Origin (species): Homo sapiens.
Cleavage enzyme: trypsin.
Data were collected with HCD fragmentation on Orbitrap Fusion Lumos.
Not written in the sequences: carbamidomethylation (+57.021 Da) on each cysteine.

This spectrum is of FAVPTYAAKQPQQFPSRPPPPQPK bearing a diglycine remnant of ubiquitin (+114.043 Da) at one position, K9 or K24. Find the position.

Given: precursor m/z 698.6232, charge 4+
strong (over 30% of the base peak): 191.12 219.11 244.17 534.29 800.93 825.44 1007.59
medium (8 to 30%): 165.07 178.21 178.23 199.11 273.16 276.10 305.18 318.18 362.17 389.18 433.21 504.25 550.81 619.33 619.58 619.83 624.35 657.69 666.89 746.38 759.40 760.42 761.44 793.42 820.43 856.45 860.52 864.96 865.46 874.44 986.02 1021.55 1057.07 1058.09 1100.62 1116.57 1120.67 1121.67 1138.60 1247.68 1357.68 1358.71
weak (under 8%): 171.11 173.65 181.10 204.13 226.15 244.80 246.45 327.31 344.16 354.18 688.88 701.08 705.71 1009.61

The peptide is FAVPTYAAK[GG]QPQQFPSRPPPPQPK; the site is K9. The modification must be on K9, not on K24, to fit y2 at 244.17, y14(3+) at 534.29 and y14(2+) at 800.93.

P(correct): 99%
Assigned peaks: 244.17 = y2, 760.42 = y7, 1100.62 = y10, 550.81 = y10(2+), 1247.68 = y11, 624.35 = y11(2+), 800.93 = y14(2+), 534.29 = y14(3+), 864.96 = y15(2+), 986.02 = y16(2+), 657.69 = y16(3+), 1021.55 = y17(2+), 1057.07 = y18(2+), 1138.60 = y19(2+), 759.40 = y19(3+), 825.44 = y21(3+), 619.33 = y21(4+), 219.11 = b2, 318.18 = b3, 226.15 = y2-H2O, 1358.71 = y12-NH3, 856.45 = y15-NH3(2+), 191.12 = a2, 171.11 = int AV, 181.10 = int PT-H2O, 199.11 = int PT, 344.16 = int PTY-H2O, 354.18 = int QPQ, 362.17 = int PTY, 433.21 = int PTYA, 746.38 = int PTYAAK[GG], 865.46 = y15(2+) isotope